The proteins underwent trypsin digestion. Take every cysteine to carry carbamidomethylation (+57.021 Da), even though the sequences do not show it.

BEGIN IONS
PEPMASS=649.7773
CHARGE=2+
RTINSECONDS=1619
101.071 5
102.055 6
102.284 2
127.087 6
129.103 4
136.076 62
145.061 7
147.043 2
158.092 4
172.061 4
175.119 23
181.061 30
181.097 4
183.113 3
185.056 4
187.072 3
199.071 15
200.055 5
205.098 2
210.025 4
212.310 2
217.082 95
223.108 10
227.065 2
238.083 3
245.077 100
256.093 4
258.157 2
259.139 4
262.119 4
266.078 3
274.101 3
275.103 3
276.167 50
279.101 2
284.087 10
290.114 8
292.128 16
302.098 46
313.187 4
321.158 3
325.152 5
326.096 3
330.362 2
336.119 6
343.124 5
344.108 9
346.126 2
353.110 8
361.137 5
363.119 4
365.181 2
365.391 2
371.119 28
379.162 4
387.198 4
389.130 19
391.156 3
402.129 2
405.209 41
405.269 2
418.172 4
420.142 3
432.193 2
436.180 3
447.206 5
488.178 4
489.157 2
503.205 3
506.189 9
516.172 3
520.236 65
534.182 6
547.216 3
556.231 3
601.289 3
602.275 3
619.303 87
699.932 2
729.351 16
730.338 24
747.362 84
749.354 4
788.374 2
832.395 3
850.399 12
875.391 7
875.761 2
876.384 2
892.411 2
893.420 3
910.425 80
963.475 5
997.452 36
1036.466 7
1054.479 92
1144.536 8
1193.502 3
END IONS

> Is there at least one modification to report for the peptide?
No reportable modification.

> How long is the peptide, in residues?
The peptide is 11 residues long.

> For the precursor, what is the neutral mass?
Taking the proton mass 1.00728 off the m/z and then multiplying by 2 gives 1297.540 Da.

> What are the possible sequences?
DEGSYQVDETR (confidence 0.99)

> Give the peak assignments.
{"175.12": "y1", "276.17": "y2", "405.21": "y3", "520.24": "y4", "619.30": "y5", "747.36": "y6", "910.43": "y7", "997.45": "y8", "1054.48": "y9", "245.08": "b2", "302.10": "b3", "389.13": "b4", "158.09": "y1-NH3", "258.16": "y2-H2O", "259.14": "y2-NH3", "387.20": "y3-H2O", "503.21": "y4-NH3", "601.29": "y5-H2O", "602.28": "y5-NH3", "729.35": "y6-H2O", "730.34": "y6-NH3", "365.18": "y6-H2O 2+", "892.41": "y7-H2O", "447.21": "y7-NH3 2+", "1036.47": "y9-H2O", "227.07": "b2-H2O", "284.09": "b3-H2O", "371.12": "b4-H2O", "534.18": "b5-H2O", "217.08": "a2", "274.10": "a3", "361.14": "a4", "145.06": "int(GS)", "187.07": "int(EG)", "292.13": "int(YQ)", "346.13": "int(DET)", "379.16": "int(SYQ)", "436.18": "int(GSYQ)", "101.07": "immonium Q", "102.06": "immonium E", "136.08": "immonium Y", "893.42": "y7-H2O 13C"}

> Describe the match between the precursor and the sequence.
The theoretical value, m/z 649.7784, yields a relative error of -1.7 ppm.

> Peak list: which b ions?
b2, b3 and b4.